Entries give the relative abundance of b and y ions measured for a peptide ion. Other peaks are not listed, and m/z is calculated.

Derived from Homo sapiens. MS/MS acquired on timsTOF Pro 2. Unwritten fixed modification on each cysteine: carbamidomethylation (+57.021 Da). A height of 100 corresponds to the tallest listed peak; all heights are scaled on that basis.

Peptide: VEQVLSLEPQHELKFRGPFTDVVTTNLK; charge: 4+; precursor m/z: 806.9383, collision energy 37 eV
229.118 61 b2+
260.197 59 y2+
357.177 100 b3+
456.245 78 b4+
569.329 59 b5+
656.361 82 b6+
675.404 58 y6+
861.981 39 y15++
898.488 48 b8+
967.528 8 b16++
983.044 78 y17++
990.547 75 y9+
995.541 76 b9+
1051.573 73 y18++
1137.615 54 y10+
1164.129 44 y20++
1385.250 52 y24++

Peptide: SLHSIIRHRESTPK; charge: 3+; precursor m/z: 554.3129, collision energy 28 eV
244.166 94 y2+
338.182 67 b3+
345.213 73 y3+
538.298 71 b5+
562.320 89 y9++
615.347 16 b10++
662.378 88 y11++
709.387 90 b12++
730.908 86 y12++
854.448 100 y7+

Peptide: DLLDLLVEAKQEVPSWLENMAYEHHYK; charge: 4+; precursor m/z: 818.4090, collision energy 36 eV
229.118 32 b2+
310.176 3 y2+
342.202 53 b3+
357.172 12 y5++
447.235 36 y3+
457.229 25 b4+
539.742 52 y8++
570.313 57 b5+
584.294 27 y4+
619.853 25 b11++
661.285 33 y10++
683.397 55 b6+
684.374 33 b12++
713.337 20 y5+
717.827 33 y11++
782.466 39 b7+
810.867 37 y12++
854.383 54 y13++
876.400 10 y6+
902.909 100 y14++
911.508 32 b8+
947.437 21 y7+
952.443 29 y15++
982.546 17 b9+
1016.965 11 y16++
1078.478 34 y8+
1080.994 17 y17++
1110.641 14 b10+
1145.042 45 y18++
1192.520 19 y9+
1238.699 24 b11+
1245.081 28 y20++
1294.616 43 y21++
1321.563 23 y10+
1367.742 38 b12+
1434.647 21 y11+
1466.810 23 b13+

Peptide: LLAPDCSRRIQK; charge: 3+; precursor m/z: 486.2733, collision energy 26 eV
227.175 23 b2+
474.264 42 y7++
531.777 37 y8++
544.357 29 y4+
580.304 85 y9++
615.822 100 y10++
672.364 92 y11++
913.456 25 b8+